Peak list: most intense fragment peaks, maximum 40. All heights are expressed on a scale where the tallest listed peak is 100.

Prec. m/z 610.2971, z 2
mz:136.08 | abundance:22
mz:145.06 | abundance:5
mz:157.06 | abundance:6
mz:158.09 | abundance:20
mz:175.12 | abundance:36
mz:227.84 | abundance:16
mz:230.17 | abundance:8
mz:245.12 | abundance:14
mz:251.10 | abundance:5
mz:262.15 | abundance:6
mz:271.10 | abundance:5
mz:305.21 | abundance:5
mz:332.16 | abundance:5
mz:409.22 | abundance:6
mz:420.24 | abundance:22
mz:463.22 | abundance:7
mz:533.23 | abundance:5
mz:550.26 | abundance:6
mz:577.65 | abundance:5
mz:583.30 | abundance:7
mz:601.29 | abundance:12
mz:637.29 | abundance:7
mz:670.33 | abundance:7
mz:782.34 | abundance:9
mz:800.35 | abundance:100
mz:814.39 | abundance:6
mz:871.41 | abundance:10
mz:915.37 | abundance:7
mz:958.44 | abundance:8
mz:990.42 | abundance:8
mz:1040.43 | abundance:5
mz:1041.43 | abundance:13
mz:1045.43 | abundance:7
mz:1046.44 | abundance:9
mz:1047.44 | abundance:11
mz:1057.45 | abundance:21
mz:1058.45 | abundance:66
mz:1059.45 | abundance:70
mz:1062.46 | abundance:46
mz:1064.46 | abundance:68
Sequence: [+304.2071]-DYSSGGSSR, confident
Chemical formula: C43[13C]7H79N13[15N]2O20
Mass error: -0.4 ppm
Protein: 182 kDa tankyrase-1-binding protein (TNKS1BP1, Q9C0C2)
Taxon: Homo sapiens
Observed mass: 1218.580 Da
Annotation:
y8: 800.35
y1: 175.12
b1: 420.24
Y immonium: 136.08
y1-NH3: 158.09
y2-NH3: 245.12
p-H2O^2+: 601.29
b6: 871.41
y8-H2O: 782.34
b7: 958.44
b3: 670.33
y7: 637.29
b2: 583.30
y5: 463.22
y6: 550.26
y2: 262.15
b5: 814.39
int(SG): 145.06
int(YS): 251.10
y6-NH3: 533.23
y3-NH3: 332.16
intact tag: 305.21

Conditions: The sample derives from Homo sapiens. Recorded for this sample: method: TMTpro 18-plex, Orbitrap HCD MS2. The enzyme used for digestion was trypsin. The method of fragmentation was HCD.